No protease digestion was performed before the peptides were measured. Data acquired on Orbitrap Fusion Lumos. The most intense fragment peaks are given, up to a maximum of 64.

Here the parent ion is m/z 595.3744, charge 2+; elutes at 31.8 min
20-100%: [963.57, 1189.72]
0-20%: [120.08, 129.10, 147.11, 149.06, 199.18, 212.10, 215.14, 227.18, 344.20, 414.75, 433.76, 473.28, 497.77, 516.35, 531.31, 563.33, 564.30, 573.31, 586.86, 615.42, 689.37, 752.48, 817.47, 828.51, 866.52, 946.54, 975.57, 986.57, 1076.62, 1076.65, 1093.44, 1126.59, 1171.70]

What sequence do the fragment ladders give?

Precursor: m/z 595.3744; charge: 2+; neutral mass: 1188.734 Da.

Take water plus a proton (19.018) as the start and read the y series from the C-terminus:
y1 147.11: +128.09 = K
y(n) 516.35: +369.24 = a stretch that the mass alone does not identify
y(n) 615.42: +99.07 = V
y(n) 752.48: +137.06 = H
y(n) 866.52: +114.04 = N
y(n) 963.57: +97.05 = P
y(n) 1076.65: +113.08 = L/I
Gap from the last y ion to MH+: 113.09 = L/I

So far the sequence reads LLPNHV[369.24]K, with masses in place of the unread parts. Read L as L or I.

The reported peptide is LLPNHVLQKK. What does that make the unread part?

369.24 Da is LQK, whose residues add up to 369.238.
Whole peptide: calculated 1188.734 Da, measured 1188.734.

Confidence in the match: 99%
Peak annotations:
- y1, 147.11
- y4, 516.35
- y5, 615.42
- y6, 752.48
- y7, 866.52
- y7++, 433.76
- y8, 963.57
- y9, 1076.65
- b2, 227.18
- y1-H2O, 129.10
- y8-NH3, 946.54
- a2, 199.18
- precursor-NH3++, 586.86
- int(PN), 212.10
- int(PNHVLQ), 689.37